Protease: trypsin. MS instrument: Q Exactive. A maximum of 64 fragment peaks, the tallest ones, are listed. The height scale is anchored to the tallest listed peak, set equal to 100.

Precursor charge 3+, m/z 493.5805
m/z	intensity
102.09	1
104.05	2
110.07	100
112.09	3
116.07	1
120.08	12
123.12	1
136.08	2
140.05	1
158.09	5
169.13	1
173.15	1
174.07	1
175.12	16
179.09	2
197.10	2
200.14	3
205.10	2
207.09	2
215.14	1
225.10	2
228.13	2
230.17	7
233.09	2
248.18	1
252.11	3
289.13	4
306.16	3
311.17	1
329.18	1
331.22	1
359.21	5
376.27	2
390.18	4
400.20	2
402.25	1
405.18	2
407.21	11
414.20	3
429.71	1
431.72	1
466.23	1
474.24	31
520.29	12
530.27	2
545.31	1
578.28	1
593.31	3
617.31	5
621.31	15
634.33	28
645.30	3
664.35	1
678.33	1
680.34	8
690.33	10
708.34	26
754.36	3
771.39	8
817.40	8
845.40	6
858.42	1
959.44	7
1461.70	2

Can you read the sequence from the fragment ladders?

Precursor neutral mass is 1477.720 Da (m/z 493.5805, charge state 3+).

y series (read from the C-terminus; start 19.018, water plus a proton):
y1 175.12: +156.10 = R
y2 306.16: +131.04 = M
y3 407.21: +101.05 = T
y4 520.29: +113.08 = L/I
y5 634.33: +114.04 = N
y6 771.39: +137.06 = H
y7 858.42: +87.03 = S
Difference between MH+ and the last y ion: 620.31 = an unassigned stretch

b series (read from the N-terminus; start 1.007, a proton):
b1 359.21: +358.20 = E with the terminal +229.16
b2 474.24: +115.03 = D
b3 621.31: +147.07 = F
b4 708.34: +87.03 = S
b5 845.40: +137.06 = H
b6 959.44: +114.04 = N

The matching sequence is (tmt)-EDFSHNITMR, which has a calculated mass of 1477.719 Da. The ladders do not distinguish L from I.

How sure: 99%
Annotated peaks:
104.05: immonium M
110.07: immonium H
112.09: immonium R-NH3
120.08: immonium F
158.09: y1-NH3
175.12: y1
197.10: internal SH-CO
200.14: internal NI-CO
205.10: internal TM-CO
207.09: internal SH-H2O
215.14: internal IT
225.10: internal SH
228.13: internal NI
230.17: tag ion
233.09: internal TM
252.11: internal HN
289.13: y2-NH3
306.16: y2
311.17: internal NIT-H2O
329.18: internal NIT
331.22: a1
359.21: b1
390.18: y3-NH3
407.21: y3
414.20: b5-H2O++
429.71: y7++
474.24: b2
520.29: y4
578.28: b8-H2O++
593.31: a3
617.31: y5-NH3
621.31: b3
634.33: y5
680.34: a4
690.33: b4-H2O
708.34: b4
754.36: y6-NH3
771.39: y6
817.40: a5
845.40: b5
858.42: y7
959.44: b6